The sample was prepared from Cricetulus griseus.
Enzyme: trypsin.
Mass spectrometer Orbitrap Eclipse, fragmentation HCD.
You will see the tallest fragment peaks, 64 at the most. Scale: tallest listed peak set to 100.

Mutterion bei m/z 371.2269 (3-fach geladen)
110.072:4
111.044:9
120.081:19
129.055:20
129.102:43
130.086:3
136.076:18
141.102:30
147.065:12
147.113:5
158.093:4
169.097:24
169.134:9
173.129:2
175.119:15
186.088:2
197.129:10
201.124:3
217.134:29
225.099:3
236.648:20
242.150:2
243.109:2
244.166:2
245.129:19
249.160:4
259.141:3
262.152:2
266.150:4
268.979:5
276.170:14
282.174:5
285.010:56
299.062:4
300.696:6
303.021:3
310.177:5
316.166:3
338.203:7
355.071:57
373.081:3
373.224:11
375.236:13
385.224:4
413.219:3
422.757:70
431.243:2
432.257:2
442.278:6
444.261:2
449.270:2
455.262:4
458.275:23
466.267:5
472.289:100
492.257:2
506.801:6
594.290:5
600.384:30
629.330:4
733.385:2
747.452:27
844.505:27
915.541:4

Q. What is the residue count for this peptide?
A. 10 amino acid residues.

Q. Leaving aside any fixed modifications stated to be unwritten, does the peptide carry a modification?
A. None.

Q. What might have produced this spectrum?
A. VPAPFKPVTR, 99%

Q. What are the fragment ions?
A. 120.081 F immonium, 141.102 int(PA-CO), 158.093 y1-NH3, 169.097 int(PA), 169.134 a2, 173.129 int(VT-CO), 175.119 y1, 197.129 b2, 201.124 int(VT), 217.134 int(PF-CO), 236.648 y4 2+, 245.129 int(PF), 259.141 y2-NH3, 266.150 int(PAP), 276.170 y2, 282.174 y7 3+, 300.696 y5 2+, 316.166 int(APF), 338.203 y9 3+, 373.224 int(PFK), 375.236 y3, 413.219 int(PAPF), 422.757 y7 2+, 444.261 int(APFK), 449.270 y8-H2O 2+, 455.262 y4-NH3, 458.275 y8 2+, 472.289 y4, 506.801 y9 2+, 600.384 y5, 747.452 y6, 844.505 y7, 915.541 y8